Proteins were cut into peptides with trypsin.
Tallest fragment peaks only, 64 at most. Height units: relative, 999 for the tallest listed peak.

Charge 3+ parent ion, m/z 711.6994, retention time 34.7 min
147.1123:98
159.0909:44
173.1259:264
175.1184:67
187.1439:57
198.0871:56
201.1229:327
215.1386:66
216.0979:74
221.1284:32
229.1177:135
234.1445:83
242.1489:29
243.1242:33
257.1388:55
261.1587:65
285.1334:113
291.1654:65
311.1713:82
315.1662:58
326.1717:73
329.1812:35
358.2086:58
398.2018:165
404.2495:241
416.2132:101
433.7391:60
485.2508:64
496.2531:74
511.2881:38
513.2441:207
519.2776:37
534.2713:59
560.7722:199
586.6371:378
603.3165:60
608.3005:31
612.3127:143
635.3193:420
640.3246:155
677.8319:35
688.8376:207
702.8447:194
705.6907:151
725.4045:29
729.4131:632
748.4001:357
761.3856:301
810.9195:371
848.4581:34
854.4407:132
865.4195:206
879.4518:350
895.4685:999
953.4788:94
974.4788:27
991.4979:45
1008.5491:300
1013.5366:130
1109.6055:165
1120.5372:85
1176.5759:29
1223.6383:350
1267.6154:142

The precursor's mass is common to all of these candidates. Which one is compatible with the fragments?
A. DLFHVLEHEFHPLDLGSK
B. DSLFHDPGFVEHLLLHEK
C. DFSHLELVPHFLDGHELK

Choice A (DLFHVLEHEFHPLDLGSK). The counts of b and y ions that match are 22 for A, 1 for B and 1 for C.

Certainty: 99%
Peak labels:
- 147.1123: y1
- 201.1229: a2
- 229.1177: b2
- 234.1445: y2
- 257.1388: internal FH-CO
- 261.1587: internal LF
- 285.1334: internal FH
- 291.1654: y3
- 326.1717: internal PLD
- 404.2495: y4
- 433.7391: y8^2
- 485.2508: a4
- 496.2531: b8^2
- 513.2441: b4
- 519.2776: y5
- 560.7722: b9^2
- 586.6371: y15^3
- 612.3127: b5
- 640.3246: y11^2
- 705.6907: prec-H2O^3
- 729.4131: y7
- 761.3856: y13^2
- 810.9195: y14^2
- 848.4581: y8-H2O
- 854.4407: b7
- 865.4195: b14^2
- 879.4518: y15^2
- 991.4979: b8
- 1013.5366: y9
- 1120.5372: b9
- 1267.6154: b10